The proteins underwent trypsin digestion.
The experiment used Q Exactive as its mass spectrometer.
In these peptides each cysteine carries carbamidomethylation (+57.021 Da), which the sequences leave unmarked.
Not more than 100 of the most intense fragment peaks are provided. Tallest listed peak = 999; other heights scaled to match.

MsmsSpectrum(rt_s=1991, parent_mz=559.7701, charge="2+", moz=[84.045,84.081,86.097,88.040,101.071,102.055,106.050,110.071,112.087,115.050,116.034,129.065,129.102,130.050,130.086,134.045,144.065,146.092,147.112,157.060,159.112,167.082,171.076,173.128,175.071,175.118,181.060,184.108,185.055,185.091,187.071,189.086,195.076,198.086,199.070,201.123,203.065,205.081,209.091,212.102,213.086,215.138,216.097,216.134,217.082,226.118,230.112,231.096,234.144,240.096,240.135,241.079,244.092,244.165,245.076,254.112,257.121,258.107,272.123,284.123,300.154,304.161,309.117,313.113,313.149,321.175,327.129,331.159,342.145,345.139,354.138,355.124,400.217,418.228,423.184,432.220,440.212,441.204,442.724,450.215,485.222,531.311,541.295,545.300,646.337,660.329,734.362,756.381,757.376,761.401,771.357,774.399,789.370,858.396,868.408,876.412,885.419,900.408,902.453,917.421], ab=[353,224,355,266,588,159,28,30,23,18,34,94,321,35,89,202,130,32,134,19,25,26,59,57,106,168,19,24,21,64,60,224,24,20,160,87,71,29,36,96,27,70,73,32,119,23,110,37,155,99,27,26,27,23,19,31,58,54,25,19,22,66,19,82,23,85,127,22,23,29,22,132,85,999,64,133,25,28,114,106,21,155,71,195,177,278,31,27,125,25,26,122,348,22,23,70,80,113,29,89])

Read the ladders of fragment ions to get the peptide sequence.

Neutral precursor mass: 1117.526 Da, from m/z 559.7701 at charge 2+.

y series | from C-terminus | start H2O + H+ (19.018):
y1 147.112: +128.094 = K
y2 234.144: +87.032 = S
y3 321.175: +87.031 = S
y4 418.228: +97.053 = P
y5 531.311: +113.083 = L/I
y6 646.337: +115.026 = D
y7 774.399: +128.062 = Q
y8 902.453: +128.054 = Q
Gap from the last y ion to MH+: 216.08 = a gap consistent with D + T, or E + S

The b series goes from the N-terminus, and its starting value is a proton (1.007):
b2 217.082: +216.075 = a gap consistent with D + T, or E + S
b3 345.139: +128.057 = Q

Partial sequence: (216.075 Da)QQDLPSSK. Mass does not tell L from I, so L stands for either.

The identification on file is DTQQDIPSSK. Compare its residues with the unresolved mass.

216.075: DT, 216.075 by calculation
Calculated mass 1117.525 Da; observed 1117.526 Da.

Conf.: 0.99
Identified fragments: {"y1": 147.11, "y2": 234.14, "y3": 321.18, "y4": 418.23, "y5": 531.31, "y6": 646.34, "y7": 774.40, "y8": 902.45, "b2": 217.08, "b3": 345.14, "y1-H2O": 129.10, "y1-NH3": 130.09, "y2-H2O": 216.13, "y4-H2O": 400.22, "y7-H2O": 756.38, "y7-NH3": 757.38, "y8-H2O++": 442.72, "b2-H2O": 199.07, "b3-H2O": 327.13, "a1": 88.04, "a2": 189.09, "int PSS-H2O": 254.11, "int PSS": 272.12, "immonium Q-NH3": 84.05, "immonium K-NH3": 84.08, "immonium L/I": 86.10, "immonium Q": 101.07}
Probable second peptide in the scan: DSQEDLQER (2+, m/z 560.25): y1 175.12, b2 203.07, y2 304.16, y3 432.22, y4 545.30, y5 660.33, y6 789.37